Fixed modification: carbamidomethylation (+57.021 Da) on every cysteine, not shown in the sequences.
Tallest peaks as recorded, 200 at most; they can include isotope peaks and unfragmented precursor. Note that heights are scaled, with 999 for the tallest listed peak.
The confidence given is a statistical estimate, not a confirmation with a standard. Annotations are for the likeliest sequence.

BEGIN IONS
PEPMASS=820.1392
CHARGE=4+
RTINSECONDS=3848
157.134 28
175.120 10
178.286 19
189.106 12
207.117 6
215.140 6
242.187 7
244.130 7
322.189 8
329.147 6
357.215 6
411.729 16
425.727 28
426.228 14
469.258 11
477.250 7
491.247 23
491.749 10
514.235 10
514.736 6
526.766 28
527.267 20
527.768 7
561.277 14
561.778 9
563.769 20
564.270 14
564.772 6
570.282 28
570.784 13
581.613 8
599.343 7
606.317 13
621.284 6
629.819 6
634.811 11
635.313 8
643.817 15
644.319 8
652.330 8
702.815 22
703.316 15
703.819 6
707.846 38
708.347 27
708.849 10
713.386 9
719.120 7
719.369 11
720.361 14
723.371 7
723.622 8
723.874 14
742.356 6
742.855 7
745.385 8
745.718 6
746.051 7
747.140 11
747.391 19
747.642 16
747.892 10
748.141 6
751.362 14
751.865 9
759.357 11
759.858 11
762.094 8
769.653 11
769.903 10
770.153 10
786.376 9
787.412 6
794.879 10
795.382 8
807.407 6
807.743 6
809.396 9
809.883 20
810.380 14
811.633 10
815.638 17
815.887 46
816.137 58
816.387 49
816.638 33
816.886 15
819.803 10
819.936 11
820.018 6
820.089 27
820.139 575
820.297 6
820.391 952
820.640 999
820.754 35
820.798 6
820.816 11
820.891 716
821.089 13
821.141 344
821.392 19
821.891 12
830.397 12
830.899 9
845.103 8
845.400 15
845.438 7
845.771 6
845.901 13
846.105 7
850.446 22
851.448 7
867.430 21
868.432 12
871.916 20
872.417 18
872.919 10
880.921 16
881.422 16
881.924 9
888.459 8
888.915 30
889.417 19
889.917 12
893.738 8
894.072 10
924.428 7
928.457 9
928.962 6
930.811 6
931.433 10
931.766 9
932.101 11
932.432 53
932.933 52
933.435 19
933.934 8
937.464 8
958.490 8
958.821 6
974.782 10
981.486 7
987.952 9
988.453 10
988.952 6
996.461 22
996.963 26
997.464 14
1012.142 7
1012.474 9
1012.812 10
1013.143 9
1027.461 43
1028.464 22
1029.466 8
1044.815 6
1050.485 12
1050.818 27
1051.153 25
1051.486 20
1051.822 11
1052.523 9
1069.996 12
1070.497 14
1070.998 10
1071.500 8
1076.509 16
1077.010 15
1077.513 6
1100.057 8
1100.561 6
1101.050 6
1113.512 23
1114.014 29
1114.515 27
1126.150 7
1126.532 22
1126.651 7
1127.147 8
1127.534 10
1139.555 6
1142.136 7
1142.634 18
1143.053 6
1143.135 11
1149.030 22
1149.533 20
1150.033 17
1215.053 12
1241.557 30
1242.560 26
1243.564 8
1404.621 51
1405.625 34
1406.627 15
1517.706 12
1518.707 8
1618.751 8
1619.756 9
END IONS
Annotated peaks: y1 +R = 175.120; y2 +F = 322.189; y3 +F = 469.258; y4 +H = 606.317; y5 +N = 720.361; y6 +F = 867.430; y7 +C = 1027.461; y7++ = 514.235; y8 +V = 1126.532; y8++ = 563.769; y9 +D = 1241.557; y9++ = 621.284; y10 +Y = 1404.621; y10++ = 702.815; y11 +I = 1517.706; y11++ = 759.357; y12 +T = 1618.751; y12++ = 809.883; y13++ +A = 845.400; y14++ +S = 888.915; y15++ +S = 932.432; y16++ +Q = 996.461; y17++ +F = 1069.996; y18++ +S = 1113.512; y19++ +A = 1149.030; y23+++ = 893.738; y24+++ +L = 931.433; y26+++ +LE = 1012.142; y27+++ +D = 1050.485; b2 +KD = 244.130; b3 +L = 357.215; b5 +EL = 599.343; b7 +GG = 713.386; b8 +H = 850.446; b8++ = 425.727; b9 +M = 981.486; b9++ = 491.247; b10 +A = 1052.523; b10++ = 526.766; b11 +S = 1139.555; b11++ = 570.282; b12++ +F = 643.817; b13++ +Q = 707.846; b14++ +S = 751.362; b15++ +S = 794.879; b16++ +A = 830.397; b17++ +T = 880.921; b18++ +I = 937.464; b20++ +YD = 1076.509; y16-NH3++ = 987.952; b11-H2O++ = 561.277; b12-H2O++ = 634.811; b14-H2O++ = 742.356; b14-NH3++ = 742.855; b17-H2O++ = 871.916; b18-H2O++ = 928.457; p-H2O++++ = 815.638; p-NH3++++ = 815.887; p++++ = 820.139; TI internal = 215.140; b8++ isotope = 426.228; b9++ isotope = 491.749; y7++ isotope = 514.736; b10++ isotope = 527.267; b10++ 2nd isotope = 527.768; b11-H2O++ isotope = 561.778; y8++ isotope = 564.270; y8++ 2nd isotope = 564.772; b11++ isotope = 570.784; b12-H2O++ isotope = 635.313; b12++ isotope = 644.319; y10++ isotope = 703.316; y10++ 2nd isotope = 703.819; b13++ isotope = 708.347; b13++ 2nd isotope = 708.849; b14++ isotope = 751.865; y11++ isotope = 759.858; b15++ isotope = 795.382; y12++ isotope = 810.380; p-NH3++++ isotope = 816.137; p-NH3++++ 2nd isotope = 816.387; p-NH3++++ 3rd isotope = 816.638; p++++ isotope = 820.391; p++++ 2nd isotope = 820.640; b16++ isotope = 830.899; y13++ isotope = 845.901; b8 isotope = 851.448; y6 isotope = 868.432; b17-H2O++ isotope = 872.417; b17-H2O++ 2nd isotope = 872.919; b17++ isotope = 881.422; b17++ 2nd isotope = 881.924; y14++ isotope = 889.417; y14++ 2nd isotope = 889.917; y23+++ isotope = 894.072; b18-H2O++ isotope = 928.962; y24+++ isotope = 931.766; y24+++ 2nd isotope = 932.101; y15++ isotope = 932.933; y15++ 2nd isotope = 933.435; y15++ 3rd isotope = 933.934; y16-NH3++ isotope = 988.453; y16-NH3++ 2nd isotope = 988.952; y16++ isotope = 996.963; y16++ 2nd isotope = 997.464; y26+++ isotope = 1012.474; y26+++ 2nd isotope = 1012.812; y26+++ 3rd isotope = 1013.143; y7 isotope = 1028.464; y7 2nd isotope = 1029.466; y27+++ isotope = 1050.818; y27+++ 2nd isotope = 1051.153; y27+++ 3rd isotope = 1051.486; y17++ isotope = 1070.497; y17++ 2nd isotope = 1070.998; y17++ 3rd isotope = 1071.500; b20++ isotope = 1077.010; b20++ 2nd isotope = 1077.513; y18++ isotope = 1114.014; y18++ 2nd isotope = 1114.515; y8 isotope = 1127.534; y19++ isotope = 1149.533; y19++ 2nd isotope = 1150.033; y9 isotope = 1242.560; y9 2nd isotope = 1243.564; y10 isotope = 1405.625; y10 2nd isotope = 1406.627; y11 isotope = 1518.707; y12 isotope = 1619.756
Candidates:
1. KDLELGGHMASFQSSATIYDVCFNHFFR - 0.99
Molecular formula: C147H213N39O43S2
Monoisotopic mass: 3276.5121 Da
Mass error: +4.8 ppm
From protein: Pyruvate dehydrogenase E1 component (aceE, P0AFG9)
Precursor neutral mass: 3276.528 Da

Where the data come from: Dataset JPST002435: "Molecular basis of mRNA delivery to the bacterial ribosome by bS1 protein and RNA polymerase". Material from Escherichia coli was analysed. Sample details: fraction: peptide SEC fraction 7. The sample was digested using trypsin. How were the spectra acquired? On Orbitrap Fusion Lumos, using HCD.